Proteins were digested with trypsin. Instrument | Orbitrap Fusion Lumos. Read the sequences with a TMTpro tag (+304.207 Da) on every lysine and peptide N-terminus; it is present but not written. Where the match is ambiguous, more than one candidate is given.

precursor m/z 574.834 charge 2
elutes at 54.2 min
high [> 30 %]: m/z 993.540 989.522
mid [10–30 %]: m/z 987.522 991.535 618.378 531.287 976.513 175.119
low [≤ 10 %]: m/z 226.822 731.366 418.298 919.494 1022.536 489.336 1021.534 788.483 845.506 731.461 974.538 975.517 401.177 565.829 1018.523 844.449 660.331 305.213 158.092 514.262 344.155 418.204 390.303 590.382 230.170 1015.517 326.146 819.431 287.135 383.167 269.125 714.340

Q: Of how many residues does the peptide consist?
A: Residues: 8.

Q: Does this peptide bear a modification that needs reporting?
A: Modifications to report: none.

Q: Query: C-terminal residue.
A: R, arginine.

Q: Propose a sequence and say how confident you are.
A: LAELGGER (99%)

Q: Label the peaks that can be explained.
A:
* 175.12 = y1+
* 418.20 = y4+
* 531.29 = y5+
* 660.33 = y6+
* 731.37 = y7+
* 418.30 = b1+
* 489.34 = b2+
* 618.38 = b3+
* 731.46 = b4+
* 788.48 = b5+
* 845.51 = b6+
* 974.54 = b7+
* 158.09 = y1-NH3+
* 287.14 = y2-NH3+
* 344.16 = y3-NH3+
* 401.18 = y4-NH3+
* 514.26 = y5-NH3+
* 714.34 = y7-NH3+
* 390.30 = a1+
* 590.38 = a3+
* 565.83 = p-H2O++
* 305.21 = cleaved tag

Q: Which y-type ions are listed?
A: y1, y4, y5, y6 and y7.

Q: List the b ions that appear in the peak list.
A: b1, b2, b3, b4, b5, b6 and b7.

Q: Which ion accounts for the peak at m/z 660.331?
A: At m/z 660.331 the ion is y6+, which denotes the last 6 residues (ELGGER), charge 1+.